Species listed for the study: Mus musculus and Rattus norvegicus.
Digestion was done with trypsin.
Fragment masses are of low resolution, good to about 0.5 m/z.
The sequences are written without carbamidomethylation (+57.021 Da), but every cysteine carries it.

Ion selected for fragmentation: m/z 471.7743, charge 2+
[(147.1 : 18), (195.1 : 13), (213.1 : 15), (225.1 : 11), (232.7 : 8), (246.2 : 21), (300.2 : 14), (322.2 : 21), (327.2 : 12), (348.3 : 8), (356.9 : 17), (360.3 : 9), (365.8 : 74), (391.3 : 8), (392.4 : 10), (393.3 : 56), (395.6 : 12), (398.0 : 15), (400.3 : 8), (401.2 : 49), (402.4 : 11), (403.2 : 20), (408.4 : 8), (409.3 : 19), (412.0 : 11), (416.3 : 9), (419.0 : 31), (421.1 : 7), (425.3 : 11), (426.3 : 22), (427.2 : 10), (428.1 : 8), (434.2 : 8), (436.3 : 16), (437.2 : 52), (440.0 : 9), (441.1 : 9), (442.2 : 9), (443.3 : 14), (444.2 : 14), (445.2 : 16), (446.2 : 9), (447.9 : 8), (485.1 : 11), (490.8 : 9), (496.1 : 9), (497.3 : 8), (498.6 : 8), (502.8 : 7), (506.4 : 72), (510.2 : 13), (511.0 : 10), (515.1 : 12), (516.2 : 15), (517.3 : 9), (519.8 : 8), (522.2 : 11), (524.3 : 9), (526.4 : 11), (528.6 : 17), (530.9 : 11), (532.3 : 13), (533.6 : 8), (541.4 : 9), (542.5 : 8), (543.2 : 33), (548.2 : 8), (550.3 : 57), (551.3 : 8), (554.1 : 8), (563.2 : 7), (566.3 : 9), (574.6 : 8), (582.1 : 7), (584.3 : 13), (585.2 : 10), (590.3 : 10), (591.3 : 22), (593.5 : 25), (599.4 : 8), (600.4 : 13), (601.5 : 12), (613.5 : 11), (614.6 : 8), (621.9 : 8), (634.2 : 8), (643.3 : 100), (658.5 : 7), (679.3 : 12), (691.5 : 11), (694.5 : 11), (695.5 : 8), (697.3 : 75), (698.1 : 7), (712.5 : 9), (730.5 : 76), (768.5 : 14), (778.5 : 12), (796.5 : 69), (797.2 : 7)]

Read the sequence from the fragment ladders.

At charge 2+, a precursor m/z of 471.7743 gives a neutral mass of 941.534 Da.

y series read C-terminus first; origin at water plus a proton (19.018):
y1 147.1: +128.1 = K/Q
y2 246.2: +99.1 = V
y3 393.3: +147.1 = F
y4 506.4: +113.1 = L/I
y5 643.3: +136.9 = H
y6 730.5: +87.2 = S
Last y -> MH+ (whole peptide): 212.0 = maybe D + P, or L/I + V; order not shown

From the N-terminus, the b series, with one proton (1.007) as its origin:
b2 213.1: +212.1 = maybe D + P, or L/I + V; order not shown
b3 300.2: +87.1 = S
b4 437.2: +137.0 = H
b5 550.3: +113.1 = L/I
b6 697.3: +147.0 = F
b7 796.5: +99.2 = V
Interval from the last b ion to the full peptide (MH+ less H2O): 128.0 = K/Q

Reading, N- to C-terminus: [212.1 Da]SHLFV(K/Q) (unresolved stretches are given as masses). Read L as L or I.

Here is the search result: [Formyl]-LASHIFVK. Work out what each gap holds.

The gap of 212.1 is [Formyl]-LA, calculated 212.116.
Total: 941.533 Da calculated, 941.534 Da from the precursor.

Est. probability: 0.90
Assigned peaks:
147.1,y1
195.1,b2-H2O
213.1,b2
246.2,y2
300.2,b3
365.8,y6(2+)
393.3,y3
401.2,y7(2+)
437.2,b4
506.4,y4
532.3,b5-H2O
550.3,b5
551.3,b5 13C
643.3,y5
679.3,b6-H2O
697.3,b6
698.1,b6 13C
730.5,y6
778.5,b7-H2O
796.5,b7